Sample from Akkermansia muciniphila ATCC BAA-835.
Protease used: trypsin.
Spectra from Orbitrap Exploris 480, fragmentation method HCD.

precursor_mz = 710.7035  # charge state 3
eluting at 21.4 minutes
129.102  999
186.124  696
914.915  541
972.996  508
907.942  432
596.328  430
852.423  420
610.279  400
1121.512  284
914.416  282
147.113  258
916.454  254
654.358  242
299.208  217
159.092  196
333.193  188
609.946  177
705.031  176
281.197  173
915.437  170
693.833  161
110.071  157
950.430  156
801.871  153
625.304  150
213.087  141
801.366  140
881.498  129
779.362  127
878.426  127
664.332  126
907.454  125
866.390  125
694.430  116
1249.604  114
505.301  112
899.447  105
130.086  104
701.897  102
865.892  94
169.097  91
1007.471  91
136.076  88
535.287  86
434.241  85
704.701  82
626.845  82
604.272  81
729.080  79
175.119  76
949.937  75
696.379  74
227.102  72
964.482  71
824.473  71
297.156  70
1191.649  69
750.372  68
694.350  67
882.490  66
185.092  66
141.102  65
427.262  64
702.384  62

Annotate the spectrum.
Imm-H 110.071
y1-H2O 129.102
y1-NH3 130.086
b3-H2O^2 141.102
y1 147.113
Imm-W 159.092
b2-NH3 169.097
b2 186.124
b3-H2O 281.197
b3 299.208
y2 333.193
b4 427.262
y3 434.241
b9^2 505.301
y4 535.287
y10^2 625.304
b11^2 626.845
y5 664.332
y11^2 693.833
p-H2O^3 704.701
p-NH3^3 705.031
y12^2 750.372
y6 779.362
y14^2 852.423
y7 878.426
b8 881.498
b16^2 899.447
y15-H2O^2 907.454
y15-NH3^2 907.942
y15^2 916.454
y16-NH3^2 964.482
y16^2 972.996
y8 1007.471
y9 1121.512
y10 1249.604

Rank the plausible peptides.
GKIQGFLHKNEVDETTWK
Confidence: 99%
Close rivals: n/a

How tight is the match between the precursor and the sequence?
Calculated m/z 710.7041 implies an error of -0.9 ppm.